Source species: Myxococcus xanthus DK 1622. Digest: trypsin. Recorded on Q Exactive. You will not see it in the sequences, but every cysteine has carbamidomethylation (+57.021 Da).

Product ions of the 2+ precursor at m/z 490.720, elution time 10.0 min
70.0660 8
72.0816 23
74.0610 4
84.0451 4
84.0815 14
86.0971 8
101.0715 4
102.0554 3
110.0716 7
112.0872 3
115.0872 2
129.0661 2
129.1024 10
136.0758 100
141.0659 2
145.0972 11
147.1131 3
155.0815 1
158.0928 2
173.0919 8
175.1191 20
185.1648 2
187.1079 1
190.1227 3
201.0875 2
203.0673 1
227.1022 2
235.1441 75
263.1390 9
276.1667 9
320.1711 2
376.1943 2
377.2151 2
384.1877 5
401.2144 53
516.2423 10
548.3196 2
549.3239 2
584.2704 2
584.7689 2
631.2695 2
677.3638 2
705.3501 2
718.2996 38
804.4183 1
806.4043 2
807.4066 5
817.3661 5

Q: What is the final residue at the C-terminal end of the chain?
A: It is arginine (R).

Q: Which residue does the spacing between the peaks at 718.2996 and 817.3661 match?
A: Observed 99.0665, residue mass 99.0684, matched to valine (V).

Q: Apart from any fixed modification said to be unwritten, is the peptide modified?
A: None to report.

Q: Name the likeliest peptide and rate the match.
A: YVSDDPER
Match probability: 99%
Close rivals: none

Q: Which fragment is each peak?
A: 136.0758 imm Y, 235.1441 a2, 401.2144 y3, 718.2996 y6, 72.0816 imm V, 175.1191 y1, 516.2423 y4, 263.1390 b2, 70.0660 imm P, 384.1877 y3-NH3, 817.3661 y7, 84.0451 imm E-H2O, 112.0872 imm R-NH3, 102.0554 imm E, 631.2695 y5, 158.0928 y1-NH3, 227.1022 int(PE), 187.1079 int(VS), 203.0673 int(SD)